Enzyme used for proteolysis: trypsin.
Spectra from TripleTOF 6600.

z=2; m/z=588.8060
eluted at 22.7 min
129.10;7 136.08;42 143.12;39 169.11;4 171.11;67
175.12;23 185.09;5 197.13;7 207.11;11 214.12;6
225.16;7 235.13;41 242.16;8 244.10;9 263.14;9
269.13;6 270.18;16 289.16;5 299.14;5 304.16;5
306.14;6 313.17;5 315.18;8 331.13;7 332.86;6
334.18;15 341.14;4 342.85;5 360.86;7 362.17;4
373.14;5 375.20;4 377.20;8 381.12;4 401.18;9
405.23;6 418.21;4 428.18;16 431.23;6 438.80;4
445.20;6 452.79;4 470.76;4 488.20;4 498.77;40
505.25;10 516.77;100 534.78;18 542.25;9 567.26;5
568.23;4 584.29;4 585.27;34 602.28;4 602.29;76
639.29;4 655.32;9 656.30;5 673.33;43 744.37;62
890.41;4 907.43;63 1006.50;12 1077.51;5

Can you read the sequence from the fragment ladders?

The precursor, m/z 588.8060 with charge state 2+, has neutral mass 1175.597 Da.

y ions, from the C-terminus, starting at water plus a proton (19.018):
y1 175.12: +156.10 = R
y2 304.16: +129.04 = E
y3 418.21: +114.05 = N
y4 505.25: +87.04 = S
y5 602.29: +97.04 = P
y6 673.33: +71.04 = A
y7 744.37: +71.04 = A
y8 907.43: +163.06 = Y
y9 1006.50: +99.07 = V
Gap between the last y ion and the whole peptide (MH+): 170.10 = a gap, perhaps A + V, or G + L/I

b ions read from the N-terminal end; the starting point is a proton (1.007):
b2 171.11: +170.10 = a gap, perhaps A + V, or G + L/I
b3 270.18: +99.07 = V

That gives <170.10>VYAAPSNER; these steps do not settle the rest.

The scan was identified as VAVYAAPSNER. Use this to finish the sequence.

VA weighs 170.106, for the gap of 170.10.
Its calculated mass is 1175.593 Da, and the precursor gives 1175.597.

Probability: 99%
Interpreted peaks:
* 136.08 = immonium Y
* 143.12 = a2
* 171.11 = b2
* 175.12 = y1
* 263.14 = int VY
* 270.18 = b3
* 299.14 = int PSN
* 304.16 = y2
* 331.13 = int SNE
* 334.18 = int AVY
* 401.18 = y3-NH3
* 418.21 = y3
* 428.18 = int PSNE
* 488.20 = y4-NH3
* 505.25 = y4
* 584.29 = y5-H2O
* 585.27 = y5-NH3
* 602.29 = y5
* 655.32 = y6-H2O
* 656.30 = y6-NH3
* 673.33 = y6
* 744.37 = y7
* 890.41 = y8-NH3
* 907.43 = y8
* 1006.50 = y9
* 1077.51 = y10